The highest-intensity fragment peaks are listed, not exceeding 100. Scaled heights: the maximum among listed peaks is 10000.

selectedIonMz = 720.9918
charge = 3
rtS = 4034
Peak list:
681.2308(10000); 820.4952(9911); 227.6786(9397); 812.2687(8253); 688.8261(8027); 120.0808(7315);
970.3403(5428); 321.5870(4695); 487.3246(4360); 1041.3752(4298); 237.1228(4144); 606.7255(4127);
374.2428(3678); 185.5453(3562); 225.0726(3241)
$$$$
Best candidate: C(pyrocam)EHDGVMTGANGEVSFINIK
Assignment confidence: 0.35
Measured neutral mass: 2159.954 Da
Fragment matches: 120.0808 immonium F | 374.2428 y3 | 487.3246 y4 | 606.7255 b12++ | 681.2308 b6 | 812.2687 b7 | 820.4952 y7 | 970.3403 b9 | 1041.3752 b10

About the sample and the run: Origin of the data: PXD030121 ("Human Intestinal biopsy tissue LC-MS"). Biological source: Homo sapiens. Conditions of this sample: material: colon biopsy tissue; clinical group: severe ulcerative colitis; treatment: none (no infliximab history). The proteins were cleaved with trypsin. Note that the data were acquired on Orbitrap Exploris 480 with HCD fragmentation.